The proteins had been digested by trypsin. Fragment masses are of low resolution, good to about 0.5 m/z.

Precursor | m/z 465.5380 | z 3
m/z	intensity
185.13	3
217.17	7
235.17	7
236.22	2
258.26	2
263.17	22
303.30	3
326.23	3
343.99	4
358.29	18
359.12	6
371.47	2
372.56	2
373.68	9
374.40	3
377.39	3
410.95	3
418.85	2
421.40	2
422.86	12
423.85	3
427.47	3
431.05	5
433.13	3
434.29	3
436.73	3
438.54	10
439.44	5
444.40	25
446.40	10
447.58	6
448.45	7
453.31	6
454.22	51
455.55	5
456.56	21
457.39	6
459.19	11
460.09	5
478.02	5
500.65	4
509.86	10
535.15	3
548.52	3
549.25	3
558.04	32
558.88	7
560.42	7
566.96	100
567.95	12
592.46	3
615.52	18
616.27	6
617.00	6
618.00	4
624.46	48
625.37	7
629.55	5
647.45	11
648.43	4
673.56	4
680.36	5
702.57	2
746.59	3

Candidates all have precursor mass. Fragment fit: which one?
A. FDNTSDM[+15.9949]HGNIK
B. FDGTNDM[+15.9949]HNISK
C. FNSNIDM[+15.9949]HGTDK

Choice A (FDNTSDM[+15.9949]HGNIK).

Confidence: almost certain
Identified fragments: y6++ 358.29 | y8++ +SD 459.19 | y9++ +T 509.86 | y10++ +N 566.96 | y11++ +D 624.46 | b2 +FD 263.17 | b6 680.36 | y10-H2O++ 558.04